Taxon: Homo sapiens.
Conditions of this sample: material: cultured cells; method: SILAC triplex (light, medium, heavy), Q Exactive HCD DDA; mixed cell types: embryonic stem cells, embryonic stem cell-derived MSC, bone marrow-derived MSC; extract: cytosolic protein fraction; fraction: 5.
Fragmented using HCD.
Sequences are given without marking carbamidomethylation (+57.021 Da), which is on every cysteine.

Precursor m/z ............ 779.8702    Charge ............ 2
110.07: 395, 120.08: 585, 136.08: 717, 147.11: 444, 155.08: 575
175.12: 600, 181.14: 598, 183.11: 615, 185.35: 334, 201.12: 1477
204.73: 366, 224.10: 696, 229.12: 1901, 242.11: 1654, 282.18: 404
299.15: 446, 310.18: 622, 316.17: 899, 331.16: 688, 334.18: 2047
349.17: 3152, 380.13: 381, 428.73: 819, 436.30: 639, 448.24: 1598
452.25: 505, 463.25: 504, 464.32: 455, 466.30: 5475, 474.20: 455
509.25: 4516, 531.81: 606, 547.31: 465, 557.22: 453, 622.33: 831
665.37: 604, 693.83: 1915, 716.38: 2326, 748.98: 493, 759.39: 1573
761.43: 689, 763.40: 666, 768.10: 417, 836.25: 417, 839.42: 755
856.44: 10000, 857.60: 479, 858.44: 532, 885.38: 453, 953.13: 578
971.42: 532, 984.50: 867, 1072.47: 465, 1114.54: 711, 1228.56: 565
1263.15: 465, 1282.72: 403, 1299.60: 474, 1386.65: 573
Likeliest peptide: ATSADEQPHIGNYR
Confidence: almost certain, 99%
Other contenders: -
Modified residues: none | Molecular formula: C65H99N21O24 | Calculated monoisotopic mass: 1557.7172 Da | Mass error: +5.6 ppm | Matched intensity: 44% | Protein: Serine/threonine-protein kinase MARK2 (MARK2, Q7KZI7) | Order not shown by the fragments: A1-T2, D5-E6, G11-Y13
Ions assigned: 110.07 (H immonium) | 136.08 (Y immonium) | 155.08 (b(2)-H2O) | 175.12 (y(1)) | 242.11 (b(3)-H2O) | 331.16 (b(4)) | 428.73 (y(7) 2+) | 509.25 (y(4)) | 557.22 (b(6)-H2O) | 622.33 (y(5)) | 693.83 (y(12) 2+) | 759.39 (y(6)) | 839.42 (y(7)-NH3) | 856.44 (y(7)) | 984.50 (y(8)) | 1228.56 (y(10)) | 1299.60 (y(11)) | 1386.65 (y(12))